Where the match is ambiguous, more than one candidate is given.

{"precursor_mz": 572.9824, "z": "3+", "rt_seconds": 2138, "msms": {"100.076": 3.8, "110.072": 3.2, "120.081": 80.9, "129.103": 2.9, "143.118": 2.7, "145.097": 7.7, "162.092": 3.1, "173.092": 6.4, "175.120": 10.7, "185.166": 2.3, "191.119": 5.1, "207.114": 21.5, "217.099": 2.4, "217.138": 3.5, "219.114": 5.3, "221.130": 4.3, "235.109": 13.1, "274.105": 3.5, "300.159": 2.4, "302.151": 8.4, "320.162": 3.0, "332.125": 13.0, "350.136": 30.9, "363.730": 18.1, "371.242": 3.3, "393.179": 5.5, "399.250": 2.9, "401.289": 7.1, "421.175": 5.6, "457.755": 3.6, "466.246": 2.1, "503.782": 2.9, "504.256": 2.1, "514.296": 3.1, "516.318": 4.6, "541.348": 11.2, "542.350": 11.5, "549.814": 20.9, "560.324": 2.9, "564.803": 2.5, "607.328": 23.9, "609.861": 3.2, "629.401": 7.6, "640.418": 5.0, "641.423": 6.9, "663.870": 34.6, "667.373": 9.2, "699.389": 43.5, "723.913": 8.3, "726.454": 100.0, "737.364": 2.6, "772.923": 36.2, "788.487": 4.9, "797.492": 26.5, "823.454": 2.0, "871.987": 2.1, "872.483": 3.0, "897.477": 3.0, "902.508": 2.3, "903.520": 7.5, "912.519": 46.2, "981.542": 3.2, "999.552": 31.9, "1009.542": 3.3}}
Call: ATFALDALWRPASAAR (99%)
Elemental formula: C78H121N23O21; Calculated mass: 1715.9107 Da; Precursor error: +8.5 ppm; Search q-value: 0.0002; Protein: Serine/threonine protein kinase, putative (DVU_0479, Q72ET9); Protein positions: 354-369; Protein's organism: Nitratidesulfovibrio vulgaris; Order not fixed by the main ion series: W9-A15
Fragment matches:
- 175.120: y1
- 457.755: y8^2
- 514.296: y9^2
- 549.814: y10^2
- 607.328: y11^2
- 663.870: y12^2
- 699.389: y13^2
- 772.923: y14^2
- 823.454: y15^2
- 173.092: b2
- 320.162: b3
- 897.477: y8-NH3
- 302.151: b3-H2O
- 564.803: b10-NH3^2
- 145.097: a2
- 300.159: ALD internal
- 120.081: F immonium
Further peaks fit a co-eluting peptide: FSDAPLDLLR/2 at m/z 573.81, with b2 235.109, b3 350.136, y3 401.289, b4 421.175, y4 516.318, y5 629.401, y6 726.454, y7 797.492, y8 912.519, y9 999.552

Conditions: The study's record names Nitratidesulfovibrio vulgaris str. Hildenborough and Methanococcus maripaludis S2. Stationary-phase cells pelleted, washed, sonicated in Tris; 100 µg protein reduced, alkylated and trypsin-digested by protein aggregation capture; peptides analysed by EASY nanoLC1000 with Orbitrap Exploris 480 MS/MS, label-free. Experimental condition: material: whole cells; medium: CCMA medium, anaerobic, 37 °C; time: stationary phase. Proteins were cut into peptides with trypsin. Instrument: Orbitrap Exploris 480; fragmentation: HCD.